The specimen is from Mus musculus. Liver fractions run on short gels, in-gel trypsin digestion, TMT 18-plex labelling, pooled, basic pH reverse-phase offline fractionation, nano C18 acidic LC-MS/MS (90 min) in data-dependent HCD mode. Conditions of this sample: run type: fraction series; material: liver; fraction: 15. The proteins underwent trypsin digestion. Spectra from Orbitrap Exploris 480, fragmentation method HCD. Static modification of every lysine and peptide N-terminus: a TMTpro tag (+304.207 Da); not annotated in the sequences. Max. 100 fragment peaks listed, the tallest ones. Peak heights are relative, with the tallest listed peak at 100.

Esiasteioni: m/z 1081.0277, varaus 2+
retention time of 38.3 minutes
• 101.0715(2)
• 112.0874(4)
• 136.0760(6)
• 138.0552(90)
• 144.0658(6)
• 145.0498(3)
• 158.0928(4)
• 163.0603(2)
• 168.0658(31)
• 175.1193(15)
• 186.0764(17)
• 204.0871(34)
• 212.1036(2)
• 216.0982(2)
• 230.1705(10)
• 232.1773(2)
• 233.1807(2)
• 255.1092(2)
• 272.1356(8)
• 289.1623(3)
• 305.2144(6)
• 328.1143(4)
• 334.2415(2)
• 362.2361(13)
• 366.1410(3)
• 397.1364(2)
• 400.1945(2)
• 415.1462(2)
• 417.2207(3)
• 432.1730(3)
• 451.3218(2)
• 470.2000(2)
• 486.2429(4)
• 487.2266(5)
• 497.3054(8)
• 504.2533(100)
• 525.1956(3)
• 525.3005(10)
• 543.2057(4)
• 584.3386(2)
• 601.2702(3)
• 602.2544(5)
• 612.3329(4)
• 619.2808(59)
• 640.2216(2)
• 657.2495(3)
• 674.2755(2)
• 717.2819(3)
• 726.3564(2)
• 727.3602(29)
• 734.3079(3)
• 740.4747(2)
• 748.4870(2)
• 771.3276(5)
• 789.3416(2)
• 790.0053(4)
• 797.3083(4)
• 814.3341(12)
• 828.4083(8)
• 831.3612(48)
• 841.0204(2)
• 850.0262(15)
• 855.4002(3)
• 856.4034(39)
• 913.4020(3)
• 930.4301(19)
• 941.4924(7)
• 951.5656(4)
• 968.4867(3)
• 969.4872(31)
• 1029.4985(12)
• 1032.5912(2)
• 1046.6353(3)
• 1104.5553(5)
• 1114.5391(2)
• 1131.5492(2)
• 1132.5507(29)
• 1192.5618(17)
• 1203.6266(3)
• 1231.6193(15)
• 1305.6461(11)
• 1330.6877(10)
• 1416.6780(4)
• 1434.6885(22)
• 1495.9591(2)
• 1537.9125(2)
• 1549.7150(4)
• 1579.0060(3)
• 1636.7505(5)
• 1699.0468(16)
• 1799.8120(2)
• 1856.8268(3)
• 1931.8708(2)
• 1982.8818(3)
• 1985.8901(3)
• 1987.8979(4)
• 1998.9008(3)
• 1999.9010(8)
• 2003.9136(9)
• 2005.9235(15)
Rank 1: GYSDEIYVVPDDSQNR, 0.99
Monoisotopic mass: 2160.0296 Da | Precursor mass error: +5.2 ppm | Intensity explained: 65% | Bond coverage: 15 of 15 | Measured neutral mass: 2160.041 Da | Residues whose order the peaks leave open: none
Fragment matches: y4 504.2533 | y5 619.2808 | y7 831.3612 | b5 856.4034 | b6 969.4872 | b4 727.3602 | b7 1132.5507 | y12 1434.6885 | y8 930.4301 | y10 1192.5618 | y1 175.1193 | b8 1231.6193 | b1 362.2361 | y7-NH3 814.3341 | y9 1029.4985 | y11 1305.6461 | b9 1330.6877 | b2 525.3005 | y2-NH3 272.1356 | a2 497.3054 | a5 828.4083 | a6 941.4924 | tag ion 305.2144 | imm(Y) 136.0760 | y4-NH3 487.2266 | a7 1104.5553 | y5-NH3 602.2544 | y14 1636.7505 | b3 612.3329 | y12-H2O 1416.6780 | internal-PDD 328.1143 | internal-PDDSQ 543.2057 | y13 1549.7150 | imm(R-NH3) 112.0874 | y4-H2O 486.2429 | y1-NH3 158.0928 | y6-NH3 717.2819 | internal-PDDSQN 657.2495 | y6 734.3079 | y2 289.1623 | y5-H2O 601.2702 | a8 1203.6266 | y3 417.2207 | y8-NH3 913.4020 | internal-SQ 216.0982 | y15 1799.8120 | internal-PDDS 415.1462 | a3 584.3386 | a1 334.2415 | b7-H2O 1114.5391 | imm(Q) 101.0715 | y3-NH3 400.1945